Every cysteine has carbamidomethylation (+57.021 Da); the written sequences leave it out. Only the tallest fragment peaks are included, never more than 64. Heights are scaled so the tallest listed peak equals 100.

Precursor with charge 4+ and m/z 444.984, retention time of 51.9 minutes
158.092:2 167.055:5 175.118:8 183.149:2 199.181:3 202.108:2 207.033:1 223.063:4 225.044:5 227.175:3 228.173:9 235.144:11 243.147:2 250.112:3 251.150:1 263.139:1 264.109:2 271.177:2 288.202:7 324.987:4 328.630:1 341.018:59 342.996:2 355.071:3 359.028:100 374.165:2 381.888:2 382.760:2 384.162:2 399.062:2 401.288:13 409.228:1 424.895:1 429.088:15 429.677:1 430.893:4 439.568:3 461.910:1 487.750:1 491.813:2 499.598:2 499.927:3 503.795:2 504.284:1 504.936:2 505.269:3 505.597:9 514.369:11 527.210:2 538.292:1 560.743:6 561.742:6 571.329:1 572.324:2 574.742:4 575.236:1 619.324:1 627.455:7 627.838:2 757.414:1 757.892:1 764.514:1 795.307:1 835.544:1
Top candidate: not identified

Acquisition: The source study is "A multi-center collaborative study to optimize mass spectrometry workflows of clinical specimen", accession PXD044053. Sample: Homo sapiens. Enzyme used for proteolysis: trypsin. How were the ions fragmented? By HCD.